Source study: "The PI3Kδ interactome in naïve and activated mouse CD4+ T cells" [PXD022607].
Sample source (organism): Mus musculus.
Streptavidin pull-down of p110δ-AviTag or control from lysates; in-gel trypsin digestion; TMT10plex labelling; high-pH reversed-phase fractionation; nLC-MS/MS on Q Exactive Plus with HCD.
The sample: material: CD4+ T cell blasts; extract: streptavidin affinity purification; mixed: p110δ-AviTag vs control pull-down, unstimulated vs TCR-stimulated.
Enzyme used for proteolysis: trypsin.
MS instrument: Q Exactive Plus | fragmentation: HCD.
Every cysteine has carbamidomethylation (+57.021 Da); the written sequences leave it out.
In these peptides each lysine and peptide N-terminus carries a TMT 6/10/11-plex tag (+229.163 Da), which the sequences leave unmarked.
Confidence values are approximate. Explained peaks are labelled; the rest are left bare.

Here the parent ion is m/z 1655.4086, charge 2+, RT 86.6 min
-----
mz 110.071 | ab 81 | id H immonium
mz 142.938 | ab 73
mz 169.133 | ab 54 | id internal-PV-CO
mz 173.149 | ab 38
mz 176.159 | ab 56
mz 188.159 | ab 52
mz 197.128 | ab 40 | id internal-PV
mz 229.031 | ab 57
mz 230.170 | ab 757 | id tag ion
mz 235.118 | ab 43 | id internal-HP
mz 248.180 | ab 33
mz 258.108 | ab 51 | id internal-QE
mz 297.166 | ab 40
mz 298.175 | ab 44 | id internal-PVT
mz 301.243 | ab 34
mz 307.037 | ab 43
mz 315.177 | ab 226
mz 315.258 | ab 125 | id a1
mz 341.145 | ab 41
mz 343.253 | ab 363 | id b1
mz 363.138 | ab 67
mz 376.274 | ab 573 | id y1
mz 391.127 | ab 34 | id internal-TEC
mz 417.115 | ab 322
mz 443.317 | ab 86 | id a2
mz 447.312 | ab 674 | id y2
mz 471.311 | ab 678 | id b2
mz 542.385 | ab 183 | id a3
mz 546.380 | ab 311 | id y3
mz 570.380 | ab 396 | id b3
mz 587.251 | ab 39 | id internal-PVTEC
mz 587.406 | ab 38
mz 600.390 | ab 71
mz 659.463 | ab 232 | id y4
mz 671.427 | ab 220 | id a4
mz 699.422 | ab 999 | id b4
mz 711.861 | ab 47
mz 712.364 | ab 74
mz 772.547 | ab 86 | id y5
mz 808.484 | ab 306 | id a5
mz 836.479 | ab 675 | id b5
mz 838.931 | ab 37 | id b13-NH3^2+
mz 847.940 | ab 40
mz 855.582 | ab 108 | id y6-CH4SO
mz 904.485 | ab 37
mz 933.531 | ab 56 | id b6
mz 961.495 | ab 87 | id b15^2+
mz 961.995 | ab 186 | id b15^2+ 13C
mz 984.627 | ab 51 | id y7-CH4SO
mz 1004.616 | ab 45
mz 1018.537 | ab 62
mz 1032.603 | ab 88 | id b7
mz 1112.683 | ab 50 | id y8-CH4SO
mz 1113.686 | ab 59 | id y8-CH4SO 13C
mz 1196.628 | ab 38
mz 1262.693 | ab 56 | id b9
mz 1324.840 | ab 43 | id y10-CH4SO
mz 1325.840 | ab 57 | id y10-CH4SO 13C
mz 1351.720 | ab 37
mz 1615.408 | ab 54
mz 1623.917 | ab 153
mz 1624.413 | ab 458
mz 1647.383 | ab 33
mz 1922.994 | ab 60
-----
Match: LQVEHPVTECITGLDLVQEM[+15.9949]ILVAK
Estimated probability: 0.99
Mods: oxidation on M20 | Calculated mass: 3308.8130 Da | Error: -3.1 ppm | Source protein: Propionyl-CoA carboxylase alpha chain, mitochondrial (Pcca, Q91ZA3) | Location: 350-374 | Protein's organism: Mus musculus | Residues the ladder does not order: T8-E9, C10-D15, L16-M20